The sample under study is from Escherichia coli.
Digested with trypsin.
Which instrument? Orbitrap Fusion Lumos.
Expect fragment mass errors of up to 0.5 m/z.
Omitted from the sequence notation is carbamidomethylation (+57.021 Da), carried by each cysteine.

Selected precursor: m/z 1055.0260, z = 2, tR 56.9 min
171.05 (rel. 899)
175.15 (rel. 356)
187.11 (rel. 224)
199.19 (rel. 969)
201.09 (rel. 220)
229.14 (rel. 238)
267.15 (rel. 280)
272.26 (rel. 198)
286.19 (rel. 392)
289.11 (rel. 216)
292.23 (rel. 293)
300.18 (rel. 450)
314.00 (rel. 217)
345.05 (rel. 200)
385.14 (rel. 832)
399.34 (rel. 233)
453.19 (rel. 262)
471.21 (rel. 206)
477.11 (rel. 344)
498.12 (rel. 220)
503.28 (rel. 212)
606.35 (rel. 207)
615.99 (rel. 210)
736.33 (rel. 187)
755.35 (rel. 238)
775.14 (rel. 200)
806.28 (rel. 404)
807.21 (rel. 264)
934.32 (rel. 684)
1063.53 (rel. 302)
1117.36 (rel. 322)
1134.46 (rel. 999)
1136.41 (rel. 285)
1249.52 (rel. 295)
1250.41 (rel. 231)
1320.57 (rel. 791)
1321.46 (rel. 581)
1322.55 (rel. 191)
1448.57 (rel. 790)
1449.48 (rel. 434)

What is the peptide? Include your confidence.
VVADLYKADAEKAEETSNR
Match confidence: confident

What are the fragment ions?
171.05 is a2 | 175.15 is y1 | 199.19 is b2 | 289.11 is y2 | 385.14 is b4 | 477.11 is y4 | 498.12 is b5 | 606.35 is y5 | 806.28 is y7 | 807.21 is y7 13C | 934.32 is y8 | 1063.53 is y9 | 1134.46 is y10 | 1249.52 is y11 | 1250.41 is y11 13C | 1320.57 is y12 | 1321.46 is y12 13C | 1448.57 is y13 | 1449.48 is y13 13C

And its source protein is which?
Protein YdgH (ydgH, P76177), residues 84 to 102.